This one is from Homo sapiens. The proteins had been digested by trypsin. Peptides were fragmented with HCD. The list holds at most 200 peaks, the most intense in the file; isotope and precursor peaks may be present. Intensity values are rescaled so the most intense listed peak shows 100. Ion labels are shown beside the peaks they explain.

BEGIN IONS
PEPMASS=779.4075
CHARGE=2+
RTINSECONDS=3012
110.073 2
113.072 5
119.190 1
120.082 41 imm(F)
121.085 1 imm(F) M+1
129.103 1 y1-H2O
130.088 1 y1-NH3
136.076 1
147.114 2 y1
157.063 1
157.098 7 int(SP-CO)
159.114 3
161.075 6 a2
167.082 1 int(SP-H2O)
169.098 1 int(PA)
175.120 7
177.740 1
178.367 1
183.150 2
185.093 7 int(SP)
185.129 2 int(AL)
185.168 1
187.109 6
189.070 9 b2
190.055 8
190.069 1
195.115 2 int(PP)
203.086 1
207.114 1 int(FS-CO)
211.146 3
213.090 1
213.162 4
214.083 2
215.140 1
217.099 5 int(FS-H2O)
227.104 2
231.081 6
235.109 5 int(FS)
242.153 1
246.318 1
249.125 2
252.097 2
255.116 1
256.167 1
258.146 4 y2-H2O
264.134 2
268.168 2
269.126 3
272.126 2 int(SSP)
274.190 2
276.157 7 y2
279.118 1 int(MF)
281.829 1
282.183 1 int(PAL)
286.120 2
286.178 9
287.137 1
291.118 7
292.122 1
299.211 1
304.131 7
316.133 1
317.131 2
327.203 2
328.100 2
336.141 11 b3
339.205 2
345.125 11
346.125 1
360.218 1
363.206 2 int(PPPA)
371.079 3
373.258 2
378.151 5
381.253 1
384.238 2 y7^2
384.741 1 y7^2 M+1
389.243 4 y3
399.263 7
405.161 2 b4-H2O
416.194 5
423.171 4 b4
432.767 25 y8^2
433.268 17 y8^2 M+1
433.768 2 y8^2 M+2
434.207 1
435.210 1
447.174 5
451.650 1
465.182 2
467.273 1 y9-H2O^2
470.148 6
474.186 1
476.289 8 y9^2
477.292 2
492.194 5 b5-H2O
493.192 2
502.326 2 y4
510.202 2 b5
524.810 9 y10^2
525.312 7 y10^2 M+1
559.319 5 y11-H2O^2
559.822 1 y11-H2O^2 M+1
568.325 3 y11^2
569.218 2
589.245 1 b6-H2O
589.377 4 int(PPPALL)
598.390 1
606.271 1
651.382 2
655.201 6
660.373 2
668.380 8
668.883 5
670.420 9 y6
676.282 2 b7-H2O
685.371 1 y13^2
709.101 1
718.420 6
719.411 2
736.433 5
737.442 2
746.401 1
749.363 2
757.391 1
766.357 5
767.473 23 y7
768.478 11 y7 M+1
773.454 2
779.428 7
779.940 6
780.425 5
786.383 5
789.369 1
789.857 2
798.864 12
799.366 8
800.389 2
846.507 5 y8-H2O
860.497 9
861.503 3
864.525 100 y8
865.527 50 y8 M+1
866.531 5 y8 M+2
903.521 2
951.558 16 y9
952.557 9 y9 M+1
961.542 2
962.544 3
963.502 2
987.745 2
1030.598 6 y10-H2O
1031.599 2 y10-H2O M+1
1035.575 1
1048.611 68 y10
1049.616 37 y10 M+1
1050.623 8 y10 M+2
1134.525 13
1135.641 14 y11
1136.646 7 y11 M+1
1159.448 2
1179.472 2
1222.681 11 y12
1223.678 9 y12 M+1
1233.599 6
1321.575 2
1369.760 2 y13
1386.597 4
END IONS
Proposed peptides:
* GMFSSPSPPPALLEK | 0.99
Protein match: Beta-Ala-His dipeptidase (CNDP1, Q96KN2) | Location: 23-37 | Neutral mass: 1556.800 Da | Residues the ladder does not order: G1-M2, P10-A11